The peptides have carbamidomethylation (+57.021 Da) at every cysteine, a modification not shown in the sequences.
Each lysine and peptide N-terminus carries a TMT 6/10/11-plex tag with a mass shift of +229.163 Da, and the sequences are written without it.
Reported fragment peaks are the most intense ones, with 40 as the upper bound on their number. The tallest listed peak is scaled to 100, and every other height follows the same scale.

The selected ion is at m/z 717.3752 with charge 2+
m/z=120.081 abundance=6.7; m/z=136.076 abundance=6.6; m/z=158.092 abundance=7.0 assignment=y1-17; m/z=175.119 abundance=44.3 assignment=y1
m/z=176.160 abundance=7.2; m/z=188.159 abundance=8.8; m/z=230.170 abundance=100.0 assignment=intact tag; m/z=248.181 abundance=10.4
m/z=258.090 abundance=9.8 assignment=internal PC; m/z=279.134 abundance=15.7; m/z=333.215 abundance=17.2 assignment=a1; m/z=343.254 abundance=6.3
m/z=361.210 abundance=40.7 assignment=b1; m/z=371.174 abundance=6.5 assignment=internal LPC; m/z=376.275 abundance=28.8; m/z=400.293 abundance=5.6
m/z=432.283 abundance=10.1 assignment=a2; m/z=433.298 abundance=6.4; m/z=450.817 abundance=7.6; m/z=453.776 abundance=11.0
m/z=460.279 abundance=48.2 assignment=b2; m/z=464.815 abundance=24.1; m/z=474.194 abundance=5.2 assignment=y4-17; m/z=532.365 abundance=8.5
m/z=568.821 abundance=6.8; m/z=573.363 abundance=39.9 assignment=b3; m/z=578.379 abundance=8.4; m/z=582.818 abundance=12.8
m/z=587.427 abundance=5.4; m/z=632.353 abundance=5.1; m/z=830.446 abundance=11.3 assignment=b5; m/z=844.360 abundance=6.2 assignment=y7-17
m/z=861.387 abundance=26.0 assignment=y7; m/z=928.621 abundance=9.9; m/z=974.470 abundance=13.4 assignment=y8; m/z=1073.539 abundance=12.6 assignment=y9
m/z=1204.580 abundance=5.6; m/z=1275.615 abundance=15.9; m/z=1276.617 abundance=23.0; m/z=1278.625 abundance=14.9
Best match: MVLPCINSDR
How sure: almost certain
Mods: only the fixed ones
Formula: C57[13C]4H105N16[15N]O18S2
Calculated monoisotopic mass: 1432.7369 Da
Matched intensity: 60%
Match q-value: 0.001
Source protein: Methanethiol oxidase (D2JPI4)
Residues the ladder does not order: P4-C5, I6-D9

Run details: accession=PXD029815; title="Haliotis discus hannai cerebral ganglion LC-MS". The origin of the sample is Haliotis discus hannai. Conditions of this sample: run type: fraction series; material: cerebral ganglion; time of day: 00:00 (group D) and 12:00 (group L) mixed in TMT set. Digestion protease: trypsin. Which instrument and fragmentation? LTQ FT and HCD.